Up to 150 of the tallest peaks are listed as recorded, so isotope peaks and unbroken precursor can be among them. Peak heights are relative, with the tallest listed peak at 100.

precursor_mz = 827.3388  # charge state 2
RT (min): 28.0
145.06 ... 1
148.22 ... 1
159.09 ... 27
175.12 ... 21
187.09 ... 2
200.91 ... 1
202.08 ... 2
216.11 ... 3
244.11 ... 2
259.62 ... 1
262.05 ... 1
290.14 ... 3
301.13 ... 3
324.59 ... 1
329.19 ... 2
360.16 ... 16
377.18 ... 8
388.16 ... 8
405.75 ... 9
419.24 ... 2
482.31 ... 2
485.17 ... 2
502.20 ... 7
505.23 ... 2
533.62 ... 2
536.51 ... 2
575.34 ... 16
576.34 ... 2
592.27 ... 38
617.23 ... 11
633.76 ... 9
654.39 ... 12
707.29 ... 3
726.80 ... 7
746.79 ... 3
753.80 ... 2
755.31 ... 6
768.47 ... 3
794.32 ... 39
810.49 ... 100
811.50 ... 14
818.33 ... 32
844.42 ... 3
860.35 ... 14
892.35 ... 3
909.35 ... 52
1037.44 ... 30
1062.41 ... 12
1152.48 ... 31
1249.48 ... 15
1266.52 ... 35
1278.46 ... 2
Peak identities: y1 +R 175.12; y2 +D 290.14; y3 +S 377.18; y4 +Q 505.23; y5 +S 592.27; y6 +D 707.29; y7 +S 794.32; y8 +D 909.35; y9 +K 1037.44; y10 +D 1152.48; y11 +N 1266.52; y11++ 633.76; y12++ +W 726.80; y13++ +G 755.31; b2 +SG 145.06; b3 +G 202.08; b4 +W 388.16; b5 +N 502.20; b6 +D 617.23; b8 +KD 860.35; b10 +SD 1062.41; y13-NH3++ 746.79; b5-NH3 485.17; a4 360.16; precursor-H2O++ 818.33; GW-CO internal 216.11; GW internal 244.11; WN internal 301.13; W immonium 159.09
What it could be:
#1 SGGWNDKDSDSQSDR, high, 99%
PTMs: none
Mass error: -1.9 ppm
Matched intensity: 68%
Backbone bonds with an ion: 13 of 14
Neutral mass: 1652.663 Da

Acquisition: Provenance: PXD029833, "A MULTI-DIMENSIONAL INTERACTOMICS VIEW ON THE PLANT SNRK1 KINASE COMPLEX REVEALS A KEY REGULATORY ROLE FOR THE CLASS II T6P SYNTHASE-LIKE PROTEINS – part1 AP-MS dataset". The sample was taken from Arabidopsis thaliana. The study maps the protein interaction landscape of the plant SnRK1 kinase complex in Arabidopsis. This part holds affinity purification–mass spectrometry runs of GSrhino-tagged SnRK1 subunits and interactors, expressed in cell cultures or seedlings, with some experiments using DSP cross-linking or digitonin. The sample was digested using trypsin.